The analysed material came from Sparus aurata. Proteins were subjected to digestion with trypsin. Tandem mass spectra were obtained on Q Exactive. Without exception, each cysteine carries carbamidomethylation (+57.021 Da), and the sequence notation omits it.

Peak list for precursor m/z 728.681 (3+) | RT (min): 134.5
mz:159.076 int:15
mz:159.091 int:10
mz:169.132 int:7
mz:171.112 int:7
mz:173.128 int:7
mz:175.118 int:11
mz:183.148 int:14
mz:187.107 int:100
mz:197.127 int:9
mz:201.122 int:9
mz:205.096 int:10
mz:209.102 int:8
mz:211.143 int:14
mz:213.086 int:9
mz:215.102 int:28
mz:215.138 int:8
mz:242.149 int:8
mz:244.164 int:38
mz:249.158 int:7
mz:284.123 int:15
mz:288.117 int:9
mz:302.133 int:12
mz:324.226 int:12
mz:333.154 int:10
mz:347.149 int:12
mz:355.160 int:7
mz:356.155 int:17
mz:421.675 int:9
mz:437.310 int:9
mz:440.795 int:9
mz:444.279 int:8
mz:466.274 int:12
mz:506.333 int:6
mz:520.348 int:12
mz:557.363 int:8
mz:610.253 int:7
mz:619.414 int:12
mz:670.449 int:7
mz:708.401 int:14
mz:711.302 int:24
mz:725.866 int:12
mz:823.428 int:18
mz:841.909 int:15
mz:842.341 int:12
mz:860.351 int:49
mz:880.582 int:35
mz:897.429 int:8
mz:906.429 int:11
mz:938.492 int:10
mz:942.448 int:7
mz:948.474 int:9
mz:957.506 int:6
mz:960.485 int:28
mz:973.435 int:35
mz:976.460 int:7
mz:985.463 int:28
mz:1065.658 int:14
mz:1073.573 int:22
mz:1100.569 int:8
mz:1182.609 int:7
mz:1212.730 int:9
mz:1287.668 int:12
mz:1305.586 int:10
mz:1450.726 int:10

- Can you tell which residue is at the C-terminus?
  Lysine, written K.

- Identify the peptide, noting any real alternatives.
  {"DVSAETMYDVLHDIEYRK": "99%"}

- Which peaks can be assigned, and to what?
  {"a(2)": 187.107, "b(2)": 215.102, "b(3)-H2O": 284.123, "int(SAE)": 288.117, "b(3)": 302.133, "b(4)-H2O": 355.160, "y(3)": 466.274, "y(5)": 708.401, "y(11)^2+": 725.866, "y(6)": 823.428, "y(13)^2+": 841.909, "y(14)-H2O^2+": 897.429, "y(14)^2+": 906.429, "y(7)": 960.485, "y(16)-H2O^2+": 976.460, "y(16)^2+": 985.463, "y(8)": 1073.573, "y(10)": 1287.668, "y(11)": 1450.726}
Probable second peptide in the scan: HAGSSTSTMLFGQPLLITVPK (3+, m/z 729.06): b(2) 209.102, y(2) 244.164, y(4) 444.279, y(5) 557.363, y(6) 670.449, b(9) 860.351, y(8) 880.582, b(10) 973.435, y(10) 1065.658, y(11) 1212.730, b(13) 1305.586